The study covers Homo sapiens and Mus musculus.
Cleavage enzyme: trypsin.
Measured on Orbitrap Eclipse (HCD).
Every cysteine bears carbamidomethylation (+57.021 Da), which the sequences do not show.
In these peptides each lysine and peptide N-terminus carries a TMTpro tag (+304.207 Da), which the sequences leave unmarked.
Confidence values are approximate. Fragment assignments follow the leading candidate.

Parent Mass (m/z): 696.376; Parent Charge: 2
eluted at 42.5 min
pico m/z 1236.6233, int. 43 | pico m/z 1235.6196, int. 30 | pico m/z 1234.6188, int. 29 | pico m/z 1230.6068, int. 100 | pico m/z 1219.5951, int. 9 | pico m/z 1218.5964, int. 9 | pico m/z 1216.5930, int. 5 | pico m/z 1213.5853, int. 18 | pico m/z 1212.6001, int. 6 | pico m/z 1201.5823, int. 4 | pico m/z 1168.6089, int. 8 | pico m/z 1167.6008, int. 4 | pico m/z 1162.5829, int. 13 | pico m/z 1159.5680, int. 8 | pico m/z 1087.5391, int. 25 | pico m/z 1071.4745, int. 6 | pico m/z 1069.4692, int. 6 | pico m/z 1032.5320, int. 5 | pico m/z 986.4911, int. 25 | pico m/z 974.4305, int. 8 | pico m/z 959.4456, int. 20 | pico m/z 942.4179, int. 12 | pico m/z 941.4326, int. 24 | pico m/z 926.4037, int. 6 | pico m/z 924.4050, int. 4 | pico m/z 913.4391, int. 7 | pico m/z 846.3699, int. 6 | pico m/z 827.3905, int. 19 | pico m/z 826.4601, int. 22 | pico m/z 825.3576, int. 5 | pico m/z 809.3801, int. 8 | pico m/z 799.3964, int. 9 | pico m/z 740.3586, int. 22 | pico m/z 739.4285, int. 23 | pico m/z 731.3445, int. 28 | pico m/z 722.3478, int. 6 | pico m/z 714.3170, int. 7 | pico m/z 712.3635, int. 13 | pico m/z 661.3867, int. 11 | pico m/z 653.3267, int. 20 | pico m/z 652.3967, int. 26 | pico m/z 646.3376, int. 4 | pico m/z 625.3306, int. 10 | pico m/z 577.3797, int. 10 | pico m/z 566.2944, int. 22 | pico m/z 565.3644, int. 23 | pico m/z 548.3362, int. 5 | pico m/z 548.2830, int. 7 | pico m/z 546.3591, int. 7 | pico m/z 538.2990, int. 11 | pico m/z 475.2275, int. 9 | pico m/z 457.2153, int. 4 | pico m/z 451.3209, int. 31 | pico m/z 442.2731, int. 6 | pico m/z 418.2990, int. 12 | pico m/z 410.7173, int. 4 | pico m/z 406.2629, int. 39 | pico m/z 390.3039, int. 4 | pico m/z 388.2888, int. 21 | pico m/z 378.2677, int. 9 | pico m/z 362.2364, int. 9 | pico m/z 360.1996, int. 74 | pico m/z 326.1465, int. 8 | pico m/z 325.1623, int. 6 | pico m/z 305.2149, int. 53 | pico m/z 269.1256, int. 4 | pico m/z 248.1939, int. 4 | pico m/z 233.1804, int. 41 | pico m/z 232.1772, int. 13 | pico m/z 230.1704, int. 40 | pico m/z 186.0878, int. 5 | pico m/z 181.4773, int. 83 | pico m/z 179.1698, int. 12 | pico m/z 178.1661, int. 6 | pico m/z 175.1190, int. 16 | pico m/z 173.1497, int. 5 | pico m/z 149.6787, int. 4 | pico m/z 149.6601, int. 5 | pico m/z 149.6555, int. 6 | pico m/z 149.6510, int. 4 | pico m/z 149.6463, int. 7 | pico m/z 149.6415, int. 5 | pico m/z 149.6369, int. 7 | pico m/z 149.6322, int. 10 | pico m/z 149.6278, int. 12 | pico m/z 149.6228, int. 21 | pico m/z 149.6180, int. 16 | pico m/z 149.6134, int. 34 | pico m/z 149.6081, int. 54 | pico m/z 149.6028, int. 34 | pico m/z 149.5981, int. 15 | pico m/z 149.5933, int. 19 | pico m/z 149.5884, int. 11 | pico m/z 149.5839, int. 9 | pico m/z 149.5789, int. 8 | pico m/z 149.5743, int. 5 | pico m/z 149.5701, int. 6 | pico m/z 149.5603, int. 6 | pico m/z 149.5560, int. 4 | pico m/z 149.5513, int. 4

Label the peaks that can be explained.
451.3209 [y1 +K], 565.3644 [y2 +N], 652.3967 [y3 +S], 739.4285 [y4 +S], 826.4601 [y5 +S], 986.4911 [y6 +C], 406.2629 [b1 +T], 566.2944 [b2 +C], 653.3267 [b3 +S], 740.3586 [b4 +S], 827.3905 [b5 +S], 941.4326 [b6 +N], 548.3362 [y2-NH3], 548.2830 [b2-H2O], 722.3478 [b4-H2O], 809.3801 [b5-H2O], 924.4050 [b6-NH3], 378.2677 [a1], 538.2990 [a2], 625.3306 [a3], 712.3635 [a4], 799.3964 [a5], 913.4391 [a6], 305.2149 [whole tag]

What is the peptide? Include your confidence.
1) TCSSSNK (confident)

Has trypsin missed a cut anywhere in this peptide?
It has none.

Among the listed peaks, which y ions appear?
y1, y2, y3, y4, y5 and y6.

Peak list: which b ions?
b1, b2, b3, b4, b5 and b6.

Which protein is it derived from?
Sacsin (SACS, Q9NZJ4, Homo sapiens), residues 1741 to 1747 (other genes whose proteins hold it: 1).